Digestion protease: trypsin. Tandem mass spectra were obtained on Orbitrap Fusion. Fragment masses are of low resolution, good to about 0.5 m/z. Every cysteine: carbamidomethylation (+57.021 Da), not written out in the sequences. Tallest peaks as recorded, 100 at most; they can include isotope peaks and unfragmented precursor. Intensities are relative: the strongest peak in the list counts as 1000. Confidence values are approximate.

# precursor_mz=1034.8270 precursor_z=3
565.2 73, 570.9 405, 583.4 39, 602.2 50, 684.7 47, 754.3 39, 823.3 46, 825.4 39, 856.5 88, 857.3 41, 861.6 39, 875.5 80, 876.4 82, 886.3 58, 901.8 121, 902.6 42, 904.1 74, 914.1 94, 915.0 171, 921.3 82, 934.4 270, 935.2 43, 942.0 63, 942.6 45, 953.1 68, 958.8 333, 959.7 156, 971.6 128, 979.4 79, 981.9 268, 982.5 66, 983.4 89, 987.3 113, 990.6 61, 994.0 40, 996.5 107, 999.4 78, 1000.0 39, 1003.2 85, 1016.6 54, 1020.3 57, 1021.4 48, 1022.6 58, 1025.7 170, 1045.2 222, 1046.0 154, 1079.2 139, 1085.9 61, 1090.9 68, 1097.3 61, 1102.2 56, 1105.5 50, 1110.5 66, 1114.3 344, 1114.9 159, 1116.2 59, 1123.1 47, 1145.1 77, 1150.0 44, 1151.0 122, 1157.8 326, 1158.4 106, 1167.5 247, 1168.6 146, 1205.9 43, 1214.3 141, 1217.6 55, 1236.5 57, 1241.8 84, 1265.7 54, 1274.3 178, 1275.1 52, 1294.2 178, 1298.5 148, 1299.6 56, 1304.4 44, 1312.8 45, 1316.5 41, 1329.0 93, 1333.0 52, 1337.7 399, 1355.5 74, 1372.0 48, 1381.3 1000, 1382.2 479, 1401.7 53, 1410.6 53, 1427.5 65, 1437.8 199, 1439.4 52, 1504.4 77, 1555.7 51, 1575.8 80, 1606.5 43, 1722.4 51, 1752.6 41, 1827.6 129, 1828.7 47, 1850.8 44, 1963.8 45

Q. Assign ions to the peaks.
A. [(875.5, "y8"), (570.9, "y11^2 +PPA"), (1241.8, "y12 +T"), (915.0, "y17^2"), (971.6, "y18^2 +L"), (1114.3, "y21^2 +GEV"), (1157.8, "y22^2 +S"), (1214.3, "y23^2 +L"), (1294.2, "y24^2 +C"), (1337.7, "y25^2 +S"), (1381.3, "y26^2 +S"), (921.3, "y26^3"), (1437.8, "y27^2 +I"), (958.8, "y27^3"), (996.5, "y28^3 +L"), (876.4, "b8"), (981.9, "b18^2"), (1079.2, "b20^2 +PP"), (1114.9, "b21^2 +A")]

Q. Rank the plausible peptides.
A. DLISSCLSGEVLDDLEDTPPAPEASSEKK
Confidence: 0.99

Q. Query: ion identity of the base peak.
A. The ion at m/z 1381.3 is y26^2, corresponding to the last 26 residues (SSCLSGEVLDDLEDTPPAPEASSEKK), charge 2+.

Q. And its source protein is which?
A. Flotillin family protein (B2M23_17155, A0AAC9QX03), residues 433 to 461.

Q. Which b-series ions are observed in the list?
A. b8, b18, b20 and b21.

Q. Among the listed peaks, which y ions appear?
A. y8, y11, y12, y17, y18, y21, y22, y23, y24, y25, y26, y27 and y28.